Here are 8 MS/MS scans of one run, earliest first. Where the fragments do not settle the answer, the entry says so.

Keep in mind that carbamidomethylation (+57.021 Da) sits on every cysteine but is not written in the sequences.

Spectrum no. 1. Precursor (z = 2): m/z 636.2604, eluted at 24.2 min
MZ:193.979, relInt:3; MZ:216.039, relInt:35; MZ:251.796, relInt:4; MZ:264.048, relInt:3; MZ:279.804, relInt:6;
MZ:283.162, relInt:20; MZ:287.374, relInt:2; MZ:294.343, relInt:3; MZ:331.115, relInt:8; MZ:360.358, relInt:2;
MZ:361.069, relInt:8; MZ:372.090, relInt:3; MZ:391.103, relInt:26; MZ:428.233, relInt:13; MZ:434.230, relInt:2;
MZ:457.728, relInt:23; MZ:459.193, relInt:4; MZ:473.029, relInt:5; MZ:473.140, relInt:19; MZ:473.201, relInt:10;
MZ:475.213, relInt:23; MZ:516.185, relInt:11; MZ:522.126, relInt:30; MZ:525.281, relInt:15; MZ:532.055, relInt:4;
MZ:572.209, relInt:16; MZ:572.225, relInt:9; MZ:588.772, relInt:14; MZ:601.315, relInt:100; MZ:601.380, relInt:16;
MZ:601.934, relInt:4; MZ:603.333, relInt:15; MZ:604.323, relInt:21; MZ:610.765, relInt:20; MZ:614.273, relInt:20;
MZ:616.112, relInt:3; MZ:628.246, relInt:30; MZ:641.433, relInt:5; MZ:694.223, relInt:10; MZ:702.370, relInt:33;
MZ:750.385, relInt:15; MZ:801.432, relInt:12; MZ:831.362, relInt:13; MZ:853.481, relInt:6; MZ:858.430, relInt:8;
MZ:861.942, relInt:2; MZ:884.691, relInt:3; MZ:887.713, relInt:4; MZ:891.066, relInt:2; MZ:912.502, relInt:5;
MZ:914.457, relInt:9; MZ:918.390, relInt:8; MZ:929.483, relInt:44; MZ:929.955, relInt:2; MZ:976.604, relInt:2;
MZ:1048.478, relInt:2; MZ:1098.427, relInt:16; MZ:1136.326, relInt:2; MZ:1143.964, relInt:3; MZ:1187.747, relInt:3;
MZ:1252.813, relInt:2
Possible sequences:
- YDY[Phospho]FAQQTR (confidence 90%)
Calculated mass: 1270.5020 Da | Precursor mass error: +3.4 ppm | Cleavages seen: 2 of 8
Identified fragments: 522.13 (b3+), 603.33 (y5+), 750.39 (y6+)

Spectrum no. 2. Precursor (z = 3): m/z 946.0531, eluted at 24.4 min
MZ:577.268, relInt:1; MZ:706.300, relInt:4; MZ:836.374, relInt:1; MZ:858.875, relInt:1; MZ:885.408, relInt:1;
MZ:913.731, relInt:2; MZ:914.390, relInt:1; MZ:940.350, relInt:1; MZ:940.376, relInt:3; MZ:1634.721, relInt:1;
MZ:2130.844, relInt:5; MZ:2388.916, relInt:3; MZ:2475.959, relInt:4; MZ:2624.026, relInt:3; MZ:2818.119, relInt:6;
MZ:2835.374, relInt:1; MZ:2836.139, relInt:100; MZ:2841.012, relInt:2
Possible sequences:
- VNFSEEGET[Phospho]EEDDQDSSHSSVTTVK (confidence 20%)
- VNFSEEGETEEDDQDSSHSS[Phospho]VTTVK (confidence 10%)
- VNFSEEGETEEDDQDSSHS[Phospho]SVTTVK (confidence 5%)
- VNFSEEGETEEDDQDSS[Phospho]HSSVTTVK (confidence 5%)
Same sequence; the site is what is uncertain.
Identified fragments (top candidate): 577.27 (b5+), 706.30 (b6+), 940.38 (precursor-NH3+++), 1634.72 (y15+), 2130.84 (y19+), 2388.92 (y21+), 2475.96 (y22+), 2836.14 (precursor+)

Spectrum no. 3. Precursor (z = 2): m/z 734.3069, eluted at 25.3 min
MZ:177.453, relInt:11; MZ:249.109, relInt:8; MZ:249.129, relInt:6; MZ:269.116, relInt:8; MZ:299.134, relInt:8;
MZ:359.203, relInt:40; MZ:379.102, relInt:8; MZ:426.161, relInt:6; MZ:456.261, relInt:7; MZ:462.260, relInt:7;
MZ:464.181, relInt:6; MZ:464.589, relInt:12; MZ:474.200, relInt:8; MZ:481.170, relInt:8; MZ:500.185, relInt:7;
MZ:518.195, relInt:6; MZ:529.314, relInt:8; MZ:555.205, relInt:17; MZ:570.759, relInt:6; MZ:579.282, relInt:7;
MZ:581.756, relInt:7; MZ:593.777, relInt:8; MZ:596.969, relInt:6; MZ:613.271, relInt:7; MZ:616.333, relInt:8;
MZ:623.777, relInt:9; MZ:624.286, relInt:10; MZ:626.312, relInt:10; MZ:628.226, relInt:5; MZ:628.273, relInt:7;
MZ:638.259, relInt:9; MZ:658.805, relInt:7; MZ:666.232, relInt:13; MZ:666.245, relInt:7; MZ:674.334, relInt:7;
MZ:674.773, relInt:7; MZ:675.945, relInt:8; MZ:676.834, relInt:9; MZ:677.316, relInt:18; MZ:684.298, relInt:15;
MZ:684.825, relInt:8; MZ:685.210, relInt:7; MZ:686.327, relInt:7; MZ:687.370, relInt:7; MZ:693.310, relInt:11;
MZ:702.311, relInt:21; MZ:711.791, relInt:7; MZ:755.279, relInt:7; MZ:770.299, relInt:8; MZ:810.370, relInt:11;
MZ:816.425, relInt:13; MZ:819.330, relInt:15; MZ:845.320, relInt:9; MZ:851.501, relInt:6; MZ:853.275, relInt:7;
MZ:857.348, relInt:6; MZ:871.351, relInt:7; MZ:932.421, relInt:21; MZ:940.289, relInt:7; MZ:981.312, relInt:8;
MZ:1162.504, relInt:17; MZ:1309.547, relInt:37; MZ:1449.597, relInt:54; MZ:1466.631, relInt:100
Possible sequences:
- GTM[Oxidation]TEIY[Phospho]NDLSK (confidence 90%)
Calculated mass: 1466.6000 Da | Precursor mass error: -0.5 ppm | Cleavages seen: 5 of 11 | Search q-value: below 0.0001 | Source protein: MYND-type zinc finger-containing chromatin reader ZMYND8 (ZMYND8, Q9ULU4)
Identified fragments: 462.26 (y4+), 518.20 (b5-H2O+), 581.76 (y9++), 702.31 (precursor-CH4SO++), 819.33 (y6+), 932.42 (y7+), 1162.50 (y9+), 1309.55 (y10+)

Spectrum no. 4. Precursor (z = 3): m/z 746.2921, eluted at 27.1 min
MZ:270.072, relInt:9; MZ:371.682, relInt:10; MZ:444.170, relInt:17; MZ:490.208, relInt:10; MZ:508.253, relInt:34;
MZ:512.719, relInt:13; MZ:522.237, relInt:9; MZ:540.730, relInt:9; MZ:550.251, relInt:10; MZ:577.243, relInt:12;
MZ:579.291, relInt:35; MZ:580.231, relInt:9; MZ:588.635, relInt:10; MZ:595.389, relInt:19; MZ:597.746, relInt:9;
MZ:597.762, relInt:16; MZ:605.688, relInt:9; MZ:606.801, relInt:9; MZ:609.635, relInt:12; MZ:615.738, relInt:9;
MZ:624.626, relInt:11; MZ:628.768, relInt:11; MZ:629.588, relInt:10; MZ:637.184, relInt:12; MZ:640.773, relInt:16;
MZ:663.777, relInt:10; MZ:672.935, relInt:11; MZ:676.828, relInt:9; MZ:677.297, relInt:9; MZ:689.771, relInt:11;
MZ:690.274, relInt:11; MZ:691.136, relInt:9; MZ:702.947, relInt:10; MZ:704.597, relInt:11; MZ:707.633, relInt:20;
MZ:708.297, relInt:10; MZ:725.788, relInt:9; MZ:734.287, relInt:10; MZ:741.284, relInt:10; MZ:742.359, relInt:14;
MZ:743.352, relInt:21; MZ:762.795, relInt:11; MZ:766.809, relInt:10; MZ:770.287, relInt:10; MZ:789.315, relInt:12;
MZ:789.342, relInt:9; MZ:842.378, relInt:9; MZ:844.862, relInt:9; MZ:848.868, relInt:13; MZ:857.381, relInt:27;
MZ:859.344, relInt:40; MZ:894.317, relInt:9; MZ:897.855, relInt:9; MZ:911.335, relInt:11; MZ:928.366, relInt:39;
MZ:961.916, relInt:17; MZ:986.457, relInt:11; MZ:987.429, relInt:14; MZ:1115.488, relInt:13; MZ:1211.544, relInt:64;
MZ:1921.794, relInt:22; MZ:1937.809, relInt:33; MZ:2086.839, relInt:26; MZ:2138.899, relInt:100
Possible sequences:
- AEENTDQAS[Phospho]PQEDYAGFER (confidence 90%)
Calculated mass: 2235.8594 Da | Precursor mass error: -2.2 ppm | Cleavages seen: 8 of 18 | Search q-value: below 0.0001 | Source protein: Midasin (MDN1, Q9NU22)
Identified fragments: 371.68 (y6++), 444.17 (b4+), 508.25 (y4+), 579.29 (y5+), 597.76 (y10-NH3++), 640.77 (y11-H3PO4++), 689.77 (y11++), 690.27 (y11++ 13C), 742.36 (y6+), 770.29 (b7-H2O+), 789.32 (y13++), 857.38 (y7+), 859.34 (b8+), 928.37 (b9-H3PO4+), 1211.54 (y10+)

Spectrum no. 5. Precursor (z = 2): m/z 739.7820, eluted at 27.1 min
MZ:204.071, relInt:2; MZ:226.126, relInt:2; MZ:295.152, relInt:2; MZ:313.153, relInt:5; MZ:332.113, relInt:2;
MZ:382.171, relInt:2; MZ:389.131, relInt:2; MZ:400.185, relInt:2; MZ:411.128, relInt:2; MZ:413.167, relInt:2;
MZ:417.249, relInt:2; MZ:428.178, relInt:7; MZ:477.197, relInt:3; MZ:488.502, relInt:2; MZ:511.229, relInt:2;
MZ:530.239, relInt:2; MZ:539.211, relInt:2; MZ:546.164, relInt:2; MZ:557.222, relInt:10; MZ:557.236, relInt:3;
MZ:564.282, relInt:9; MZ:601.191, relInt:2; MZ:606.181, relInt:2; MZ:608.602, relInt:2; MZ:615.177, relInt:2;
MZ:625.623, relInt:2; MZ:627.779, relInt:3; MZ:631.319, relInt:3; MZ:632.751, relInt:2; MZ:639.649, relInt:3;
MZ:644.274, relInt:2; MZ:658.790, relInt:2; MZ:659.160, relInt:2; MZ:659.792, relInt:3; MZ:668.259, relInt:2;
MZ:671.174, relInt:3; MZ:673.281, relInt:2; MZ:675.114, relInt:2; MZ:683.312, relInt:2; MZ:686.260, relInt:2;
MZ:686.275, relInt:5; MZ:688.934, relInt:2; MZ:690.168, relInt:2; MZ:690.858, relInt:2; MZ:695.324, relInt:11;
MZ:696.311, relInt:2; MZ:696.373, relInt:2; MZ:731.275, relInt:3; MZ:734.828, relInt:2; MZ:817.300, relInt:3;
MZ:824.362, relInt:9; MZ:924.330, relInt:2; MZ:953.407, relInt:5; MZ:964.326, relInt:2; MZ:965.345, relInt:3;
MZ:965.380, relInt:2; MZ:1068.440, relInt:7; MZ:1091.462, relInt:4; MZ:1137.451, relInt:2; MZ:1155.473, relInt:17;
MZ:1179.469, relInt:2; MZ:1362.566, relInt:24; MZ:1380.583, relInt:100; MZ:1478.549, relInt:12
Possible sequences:
- GS[Phospho]VSDEEMM[Oxidation]ELR (confidence 98%)
Calculated mass: 1477.5466 Da | Precursor mass error: +1.9 ppm | Cleavages seen: 8 of 11 | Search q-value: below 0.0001 | Source protein: Plastin-2 (LCP1, P13796)
Identified fragments: 313.15 (b4-H3PO4+), 411.13 (b4+), 417.25 (y3+), 428.18 (b5-H3PO4+), 477.20 (y7++), 557.22 (b6-H3PO4+), 564.28 (y4+), 627.78 (y10++), 686.26 (b7-H3PO4+), 695.32 (y5+), 731.28 (precursor-NH3++), 817.30 (b8-H3PO4+), 824.36 (y6+), 953.41 (y7+), 964.33 (b9-H3PO4+), 1068.44 (y8+), 1137.45 (y9-H2O+), 1155.47 (y9+), 1478.55 (precursor+)

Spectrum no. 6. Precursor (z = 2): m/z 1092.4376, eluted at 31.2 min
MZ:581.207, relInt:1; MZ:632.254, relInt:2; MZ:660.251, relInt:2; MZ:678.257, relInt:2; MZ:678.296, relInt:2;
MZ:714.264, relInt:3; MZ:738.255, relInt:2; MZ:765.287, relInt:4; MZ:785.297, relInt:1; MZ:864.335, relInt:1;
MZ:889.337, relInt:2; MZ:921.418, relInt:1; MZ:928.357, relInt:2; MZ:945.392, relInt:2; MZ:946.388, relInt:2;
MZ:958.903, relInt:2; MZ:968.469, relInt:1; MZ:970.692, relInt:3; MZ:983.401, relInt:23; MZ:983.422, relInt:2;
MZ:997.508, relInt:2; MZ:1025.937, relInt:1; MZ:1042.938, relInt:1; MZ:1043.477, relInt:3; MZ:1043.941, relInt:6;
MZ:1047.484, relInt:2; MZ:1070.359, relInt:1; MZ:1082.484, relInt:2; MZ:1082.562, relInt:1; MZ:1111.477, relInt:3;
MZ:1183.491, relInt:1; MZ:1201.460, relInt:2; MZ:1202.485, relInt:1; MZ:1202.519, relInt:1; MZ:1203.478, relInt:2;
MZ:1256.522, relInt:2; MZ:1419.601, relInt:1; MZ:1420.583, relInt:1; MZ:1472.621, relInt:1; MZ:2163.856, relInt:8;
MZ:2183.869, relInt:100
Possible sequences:
- TASDTDSSYCIPTAGMS[Phospho]PSR (confidence 75%)
- TASDTDSSYCIPTAGMSPS[Phospho]R (confidence 15%)
Same sequence; the site is what is uncertain.
Source protein: GRB2-associated-binding protein 1 (GAB1, Q13480)
Identified fragments (top candidate): 660.25 (b7-H2O+), 678.26 (b7+), 714.26 (y6+), 765.29 (b8+), 785.30 (y7+), 928.36 (b9+), 983.40 (y9+), 1070.36 (b10-H2O+), 1201.46 (b11+), 1256.52 (y11+), 1419.60 (y12+), 2183.87 (precursor+)

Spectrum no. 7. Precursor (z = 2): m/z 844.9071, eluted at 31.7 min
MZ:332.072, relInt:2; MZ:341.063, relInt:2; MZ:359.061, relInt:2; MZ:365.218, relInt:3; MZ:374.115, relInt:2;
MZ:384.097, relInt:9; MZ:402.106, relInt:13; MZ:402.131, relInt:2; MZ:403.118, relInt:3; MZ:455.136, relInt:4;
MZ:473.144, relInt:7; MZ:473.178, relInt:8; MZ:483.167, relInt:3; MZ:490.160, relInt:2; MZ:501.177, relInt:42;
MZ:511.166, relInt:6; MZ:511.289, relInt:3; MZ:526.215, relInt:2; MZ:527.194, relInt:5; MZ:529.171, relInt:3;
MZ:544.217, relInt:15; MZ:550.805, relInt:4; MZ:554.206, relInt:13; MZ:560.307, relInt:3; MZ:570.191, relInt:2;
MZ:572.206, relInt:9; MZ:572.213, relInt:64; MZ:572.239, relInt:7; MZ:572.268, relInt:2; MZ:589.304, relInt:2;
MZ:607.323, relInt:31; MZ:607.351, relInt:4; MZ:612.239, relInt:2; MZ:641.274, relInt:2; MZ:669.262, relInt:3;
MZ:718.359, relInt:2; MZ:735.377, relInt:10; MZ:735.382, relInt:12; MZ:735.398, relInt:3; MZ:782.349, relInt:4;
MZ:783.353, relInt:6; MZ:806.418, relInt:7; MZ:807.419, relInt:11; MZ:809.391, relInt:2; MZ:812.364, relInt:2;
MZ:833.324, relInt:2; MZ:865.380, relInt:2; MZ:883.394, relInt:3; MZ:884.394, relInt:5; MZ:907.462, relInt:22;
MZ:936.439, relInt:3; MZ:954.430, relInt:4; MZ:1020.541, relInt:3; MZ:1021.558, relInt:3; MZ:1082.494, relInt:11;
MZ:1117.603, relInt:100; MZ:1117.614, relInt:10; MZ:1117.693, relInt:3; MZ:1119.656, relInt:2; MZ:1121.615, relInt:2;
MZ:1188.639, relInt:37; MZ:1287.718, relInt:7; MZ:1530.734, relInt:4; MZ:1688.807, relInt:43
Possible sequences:
- ASY[Phospho]VAPLTAQPATYR (confidence 99%)
Calculated mass: 1687.7971 Da | Precursor mass error: +1.5 ppm | Cleavages seen: 10 of 14 | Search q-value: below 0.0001 | Source protein: RNA-binding protein 14 (RBM14, Q96PK6)
Identified fragments: 374.12 (a3+), 384.10 (b3-H2O+), 402.11 (b3+), 473.18 (a4+), 483.17 (b4-H2O+), 501.18 (b4+), 511.29 (internal PLTAQ), 544.22 (a5+), 554.21 (b5-H2O+), 572.21 (b5+), 589.30 (y5-H2O+), 607.32 (y5+), 641.27 (a6+), 669.26 (b6+), 718.36 (y6-NH3+), 735.38 (y6+), 782.35 (b7+), 806.42 (y7+), 809.39 (y14++), 865.38 (b8-H2O+), 883.39 (b8+), 907.46 (y8+), 936.44 (b9-H2O+), 954.43 (b9+), 1020.54 (y9+), 1082.49 (b10+), 1117.60 (y10+), 1188.64 (y11+), 1287.72 (y12+), 1530.73 (y13+), 1688.81 (precursor+)

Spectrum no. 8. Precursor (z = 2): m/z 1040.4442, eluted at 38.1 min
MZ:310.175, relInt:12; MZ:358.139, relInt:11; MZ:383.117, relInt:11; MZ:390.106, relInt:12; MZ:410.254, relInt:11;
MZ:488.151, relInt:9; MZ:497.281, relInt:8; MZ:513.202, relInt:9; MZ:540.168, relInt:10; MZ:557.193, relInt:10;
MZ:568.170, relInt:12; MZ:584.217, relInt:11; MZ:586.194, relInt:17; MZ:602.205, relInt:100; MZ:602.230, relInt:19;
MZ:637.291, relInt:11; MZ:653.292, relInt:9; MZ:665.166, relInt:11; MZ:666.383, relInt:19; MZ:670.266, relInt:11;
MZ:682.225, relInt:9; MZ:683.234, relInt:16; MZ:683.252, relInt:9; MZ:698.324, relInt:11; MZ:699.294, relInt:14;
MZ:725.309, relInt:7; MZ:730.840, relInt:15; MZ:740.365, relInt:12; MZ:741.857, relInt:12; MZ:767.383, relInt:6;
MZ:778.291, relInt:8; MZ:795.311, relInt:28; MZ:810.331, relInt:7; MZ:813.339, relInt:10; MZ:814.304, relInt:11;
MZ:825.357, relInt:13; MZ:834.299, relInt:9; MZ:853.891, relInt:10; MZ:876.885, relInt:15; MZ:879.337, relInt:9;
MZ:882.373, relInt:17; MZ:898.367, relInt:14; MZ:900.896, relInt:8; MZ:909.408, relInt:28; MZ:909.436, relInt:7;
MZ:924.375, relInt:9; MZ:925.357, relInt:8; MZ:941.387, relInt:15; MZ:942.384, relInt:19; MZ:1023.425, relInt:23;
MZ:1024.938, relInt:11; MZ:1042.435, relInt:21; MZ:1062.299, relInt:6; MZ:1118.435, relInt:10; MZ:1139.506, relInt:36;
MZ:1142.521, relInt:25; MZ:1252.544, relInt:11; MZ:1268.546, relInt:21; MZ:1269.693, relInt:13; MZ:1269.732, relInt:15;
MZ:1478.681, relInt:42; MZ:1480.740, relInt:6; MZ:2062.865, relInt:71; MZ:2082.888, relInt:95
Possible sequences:
- DEENNPLETEY[Phospho]GLSVYK (confidence 99%)
Calculated mass: 2078.8722 Da | Precursor mass error: +0.8 ppm | Cleavages seen: 8 of 16 | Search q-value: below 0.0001 | Source protein: DNA replication licensing factor MCM3 (MCM3, P25205)
Identified fragments: 310.18 (y2+), 358.14 (internal ENN), 602.21 (b5+), 666.38 (y6+), 682.23 (b6-NH3+), 730.84 (y12-H2O++), 795.31 (b7-NH3+), 853.89 (y14++), 909.41 (y7+), 941.39 (b8+), 1042.44 (b9+), 1139.51 (y9+), 1268.55 (y10+), 1478.68 (y12+)

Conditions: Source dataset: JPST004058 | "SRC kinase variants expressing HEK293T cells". The specimen is from Homo sapiens. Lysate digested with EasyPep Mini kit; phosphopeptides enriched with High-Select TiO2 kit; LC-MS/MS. Experimental condition: strain: HEK293T; material: cell lysate; extract: TiO2 phosphopeptide enrichment. Protease: trypsin.